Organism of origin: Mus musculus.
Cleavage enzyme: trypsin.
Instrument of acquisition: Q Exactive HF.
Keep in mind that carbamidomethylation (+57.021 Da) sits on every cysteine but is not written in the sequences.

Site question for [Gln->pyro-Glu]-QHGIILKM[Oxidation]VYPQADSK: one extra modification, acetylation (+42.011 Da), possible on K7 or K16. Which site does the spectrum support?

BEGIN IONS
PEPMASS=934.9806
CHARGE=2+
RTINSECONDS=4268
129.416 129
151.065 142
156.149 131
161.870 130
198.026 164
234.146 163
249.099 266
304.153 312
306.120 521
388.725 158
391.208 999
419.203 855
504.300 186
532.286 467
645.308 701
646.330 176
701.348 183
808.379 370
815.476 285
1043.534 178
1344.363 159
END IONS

Take y6 at 645.308, y7 at 808.379 and b7 at 815.476: this evidence fits K7 and not K16. The site turns out to be K7: [Gln->pyro-Glu]-QHGIILK[Acetyl]M[Oxidation]VYPQADSK.

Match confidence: 0.99
Fragment ions: y2 = 234.146 | b2 = 249.099 | b3 = 306.120 | a4 = 391.208 | b4 = 419.203 | b5 = 532.286 | y6 = 645.308 | y7 = 808.379 | b7 = 815.476